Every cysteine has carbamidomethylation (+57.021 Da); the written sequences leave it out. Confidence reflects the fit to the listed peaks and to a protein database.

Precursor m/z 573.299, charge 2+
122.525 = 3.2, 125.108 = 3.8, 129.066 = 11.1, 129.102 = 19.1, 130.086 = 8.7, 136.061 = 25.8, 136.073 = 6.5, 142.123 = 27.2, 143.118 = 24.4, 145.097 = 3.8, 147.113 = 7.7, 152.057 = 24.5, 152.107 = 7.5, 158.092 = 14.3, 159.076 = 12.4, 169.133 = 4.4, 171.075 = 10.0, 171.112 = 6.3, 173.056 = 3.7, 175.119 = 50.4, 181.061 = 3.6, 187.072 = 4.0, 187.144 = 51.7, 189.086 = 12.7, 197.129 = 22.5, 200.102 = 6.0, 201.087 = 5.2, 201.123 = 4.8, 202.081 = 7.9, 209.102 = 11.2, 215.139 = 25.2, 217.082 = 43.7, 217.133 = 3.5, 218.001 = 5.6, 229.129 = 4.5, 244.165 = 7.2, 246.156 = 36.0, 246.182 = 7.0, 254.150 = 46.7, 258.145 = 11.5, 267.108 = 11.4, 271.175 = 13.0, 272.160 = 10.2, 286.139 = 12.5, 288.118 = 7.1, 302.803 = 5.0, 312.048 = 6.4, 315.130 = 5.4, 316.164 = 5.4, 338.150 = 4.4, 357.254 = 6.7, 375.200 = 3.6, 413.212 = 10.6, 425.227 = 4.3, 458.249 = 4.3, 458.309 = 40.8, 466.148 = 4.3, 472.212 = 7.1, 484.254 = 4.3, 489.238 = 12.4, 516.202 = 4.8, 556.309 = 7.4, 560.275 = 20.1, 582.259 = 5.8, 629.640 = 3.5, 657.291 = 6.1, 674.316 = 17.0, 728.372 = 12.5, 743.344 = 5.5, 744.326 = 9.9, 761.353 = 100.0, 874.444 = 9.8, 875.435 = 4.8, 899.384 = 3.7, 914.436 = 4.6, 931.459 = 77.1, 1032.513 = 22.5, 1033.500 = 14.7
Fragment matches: {"y1 +R": 175.12, "y2 +A": 246.16, "y3 +E": 375.20, "y4 +N": 489.24, "y5 +A": 560.28, "y6 +N": 674.32, "y7 +S": 761.35, "y8 +I": 874.44, "y9 +G": 931.46, "y10 +T": 1032.51, "b2 +IT": 215.14, "b3 +G": 272.16, "y1-NH3": 158.09, "y2-NH3": 229.13, "y4-NH3": 472.21, "y6-NH3": 657.29, "y7-H2O": 743.34, "y7-NH3": 744.33, "y9-NH3": 914.44, "b2-H2O": 197.13, "b3-H2O": 254.15, "a2": 187.14, "a3": 244.17, "int GI-CO": 143.12, "int TG": 159.08, "int GI": 171.11, "int EA": 201.09, "int IS": 201.12, "int SN": 202.08, "int GIS": 258.15, "int ANE": 315.13}
Best candidate: ITGISNANEAR
Est. probability: 99%
Mods: none
Molecular formula: C46H80N16O18
Share of listed intensity explained: 58%
Bond coverage: 10 of 10
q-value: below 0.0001
Precursor neutral mass: 1144.583 Da
Residues whose order the peaks leave open: none

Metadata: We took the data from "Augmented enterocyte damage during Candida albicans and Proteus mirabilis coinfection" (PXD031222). The study's record names Candida albicans and Proteus mirabilis HI4320. Recorded for this sample: strain: HI4320; medium: KBM cell culture medium; treatment: none (unconditioned medium); time: 5 h. The proteins were cleaved with trypsin. The mass spectrometer used for acquisition was Q Exactive HF.